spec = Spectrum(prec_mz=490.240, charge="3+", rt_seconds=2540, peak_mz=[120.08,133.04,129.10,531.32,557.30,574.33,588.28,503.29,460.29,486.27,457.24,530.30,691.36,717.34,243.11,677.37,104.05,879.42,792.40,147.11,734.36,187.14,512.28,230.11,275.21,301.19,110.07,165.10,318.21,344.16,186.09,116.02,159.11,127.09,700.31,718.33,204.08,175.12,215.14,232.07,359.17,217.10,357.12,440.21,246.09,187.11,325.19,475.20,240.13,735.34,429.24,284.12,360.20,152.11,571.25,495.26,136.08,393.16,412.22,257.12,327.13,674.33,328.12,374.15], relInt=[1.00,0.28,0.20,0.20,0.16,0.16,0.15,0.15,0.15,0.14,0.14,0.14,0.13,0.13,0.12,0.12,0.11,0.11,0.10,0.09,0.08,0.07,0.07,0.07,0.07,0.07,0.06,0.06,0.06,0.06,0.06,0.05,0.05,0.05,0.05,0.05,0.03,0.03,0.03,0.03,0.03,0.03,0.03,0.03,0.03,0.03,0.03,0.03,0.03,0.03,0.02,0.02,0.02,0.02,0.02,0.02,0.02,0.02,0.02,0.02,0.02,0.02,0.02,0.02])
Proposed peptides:
1) LTQNMFC(+57.02)AGQK(+43.01)K: 90%
Calculated monoisotopic mass: 1467.6963 Da; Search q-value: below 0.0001; Protein match: Uncharacterized protein (DPMN_121836, A0A9D4GNJ1); Protein positions: 357-368; Protein's organism: Dreissena polymorpha
Fragment ions:
* 104.05 = imm. M
* 120.08 = imm. F
* 129.10 = y1-H2O
* 133.04 = imm. C(cam)
* 147.11 = y1
* 186.09 = internal-GQ
* 187.14 = a2
* 204.08 = internal-C(+57.02)A-CO
* 215.14 = b2
* 230.11 = internal-TQ
* 232.07 = internal-C(+57.02)A
* 243.11 = internal-QN
* 246.09 = internal-NM
* 257.12 = internal-AGQ
* 301.19 = y2-NH3
* 318.21 = y2
* 325.19 = b3-H2O
* 344.16 = internal-TQN
* 359.17 = y6-NH3++
* 374.15 = internal-QNM
* 393.16 = internal-NMF
* 429.24 = y3-NH3
* 440.21 = b4-NH3
* 457.24 = b4
* 475.20 = internal-TQNM
* 486.27 = y4-NH3
* 503.29 = y4
* 557.30 = y5-NH3
* 574.33 = y5
* 588.28 = b5
* 717.34 = b6-H2O
* 718.33 = b6-NH3
* 734.36 = y6
* 735.34 = b6

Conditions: Taxon: Dreissena polymorpha. The digestion used trypsin. Analysis was carried out on Q Exactive HF.